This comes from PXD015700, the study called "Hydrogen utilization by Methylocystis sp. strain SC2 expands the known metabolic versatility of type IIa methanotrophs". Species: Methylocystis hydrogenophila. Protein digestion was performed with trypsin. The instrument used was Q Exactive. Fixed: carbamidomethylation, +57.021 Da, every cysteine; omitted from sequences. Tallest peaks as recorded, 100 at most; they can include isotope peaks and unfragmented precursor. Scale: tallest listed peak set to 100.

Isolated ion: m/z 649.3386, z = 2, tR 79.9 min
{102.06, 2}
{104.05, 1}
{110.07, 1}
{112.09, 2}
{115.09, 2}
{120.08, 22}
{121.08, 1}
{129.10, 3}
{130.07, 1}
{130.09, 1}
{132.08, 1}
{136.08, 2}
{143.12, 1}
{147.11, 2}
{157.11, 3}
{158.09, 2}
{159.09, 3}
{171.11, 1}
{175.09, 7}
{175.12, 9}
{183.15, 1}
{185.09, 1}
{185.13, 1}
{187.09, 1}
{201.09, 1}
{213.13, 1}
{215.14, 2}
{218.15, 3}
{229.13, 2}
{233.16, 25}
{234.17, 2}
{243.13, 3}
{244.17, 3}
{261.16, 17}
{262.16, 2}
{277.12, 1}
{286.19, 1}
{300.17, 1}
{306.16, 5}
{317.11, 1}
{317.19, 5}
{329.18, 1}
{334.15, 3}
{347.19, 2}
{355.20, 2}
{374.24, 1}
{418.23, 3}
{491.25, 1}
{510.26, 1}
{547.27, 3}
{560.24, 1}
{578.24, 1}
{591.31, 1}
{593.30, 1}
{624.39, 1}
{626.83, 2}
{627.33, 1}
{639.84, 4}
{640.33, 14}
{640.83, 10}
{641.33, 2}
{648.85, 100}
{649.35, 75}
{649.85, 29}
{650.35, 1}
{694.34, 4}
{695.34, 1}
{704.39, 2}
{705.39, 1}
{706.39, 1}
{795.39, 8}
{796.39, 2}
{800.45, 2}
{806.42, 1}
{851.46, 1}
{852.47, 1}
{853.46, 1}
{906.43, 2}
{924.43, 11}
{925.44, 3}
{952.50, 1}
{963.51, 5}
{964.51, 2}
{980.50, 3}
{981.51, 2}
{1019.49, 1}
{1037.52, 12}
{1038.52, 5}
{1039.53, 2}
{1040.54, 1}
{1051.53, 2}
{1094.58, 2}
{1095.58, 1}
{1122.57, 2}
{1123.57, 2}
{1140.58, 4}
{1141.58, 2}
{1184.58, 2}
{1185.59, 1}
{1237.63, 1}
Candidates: {"LFIETFEAEAK": 0.99}
Calculated monoisotopic mass: 1296.6602 Da
Mass error: +1.9 ppm
Share of listed intensity explained: 35%
Bond coverage: 10 of 10
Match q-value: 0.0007
Precursor neutral mass: 1296.663 Da
Assignments: 233.16: a2 | 120.08: Imm-F | 261.16: b2 | 640.33: parent-H2O++ | 1037.52: y9 | 924.43: y8 | 640.83: parent-H2O++ iso1 | 795.39: y7 | 1038.52: y9 iso1 | 694.34: y6 | 925.44: y8 iso1 | 418.23: y4 | 243.13: int. IE | 129.10: y1-H2O | 547.27: y5 | 218.15: y2 | 641.33: parent-H2O++ iso2 | 906.43: y8-H2O | 215.14: int. IE-CO | 796.39: y7 iso1 | 234.17: a2 iso1 | 262.16: b2 iso1 | 1184.58: y10 | 102.06: Imm-E | 147.11: y1 | 347.19: y3 | 277.12: int. FE | 329.18: y3-H2O | 695.34: y6 iso1 | 374.24: b3 | 121.08: Imm-F iso1 | 130.09: y1-NH3 | 510.26: y9-H2O++ | 1185.59: y10 iso1 | 491.25: int. FIET | 201.09: int. EA
Apparently also in the isolation window: RTWFLFEAAR (2+, m/z 648.85): 175.12: y1 | 317.19: y3 | 591.31: b4 | 593.30: y5 | 704.39: b5 | 853.46: y7 | 980.50: b7 | 1039.53: y8 | 1051.53: b8 | 1122.57: b9 | 1140.58: y9